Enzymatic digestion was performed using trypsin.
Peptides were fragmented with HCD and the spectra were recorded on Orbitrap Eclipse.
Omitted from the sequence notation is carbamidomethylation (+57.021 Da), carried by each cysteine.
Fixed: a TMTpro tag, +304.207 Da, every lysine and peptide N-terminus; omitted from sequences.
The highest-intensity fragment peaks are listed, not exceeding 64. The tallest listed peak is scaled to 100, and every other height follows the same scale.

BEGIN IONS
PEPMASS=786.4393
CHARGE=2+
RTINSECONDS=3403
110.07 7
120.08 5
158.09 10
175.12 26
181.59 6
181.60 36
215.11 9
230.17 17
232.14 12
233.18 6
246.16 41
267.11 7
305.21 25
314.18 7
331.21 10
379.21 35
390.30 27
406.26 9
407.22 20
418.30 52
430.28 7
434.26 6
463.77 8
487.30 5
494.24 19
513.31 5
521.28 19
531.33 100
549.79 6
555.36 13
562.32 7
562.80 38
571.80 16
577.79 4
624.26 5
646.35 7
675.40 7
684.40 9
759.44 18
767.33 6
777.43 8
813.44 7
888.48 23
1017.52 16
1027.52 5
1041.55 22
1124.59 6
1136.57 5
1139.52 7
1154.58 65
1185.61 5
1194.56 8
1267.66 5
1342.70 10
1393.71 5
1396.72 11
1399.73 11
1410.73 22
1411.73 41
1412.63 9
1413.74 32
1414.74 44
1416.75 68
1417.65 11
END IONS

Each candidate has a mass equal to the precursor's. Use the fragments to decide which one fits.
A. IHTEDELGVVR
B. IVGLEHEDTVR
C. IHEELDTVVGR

Pick C, IHEELDTVVGR.

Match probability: 99%
Assigned peaks: 110.07 is Imm-H; 158.09 is y1-NH3; 175.12 is y1; 215.11 is y2-NH3; 232.14 is y2; 267.11 is internal HE; 305.21 is tag ion; 314.18 is y3-NH3; 331.21 is y3; 390.30 is a1; 418.30 is b1; 430.28 is y4; 463.77 is b5++; 513.31 is y5-H2O; 521.28 is b6++; 531.33 is y5; 555.36 is b2; 562.80 is b7-H2O++; 571.80 is b7++; 577.79 is y10++; 646.35 is y6; 684.40 is b3; 759.44 is y7; 777.43 is parent-H2O++; 813.44 is b4; 888.48 is y8; 1017.52 is y9; 1041.55 is b6; 1124.59 is b7-H2O; 1136.57 is y10-H2O; 1154.58 is y10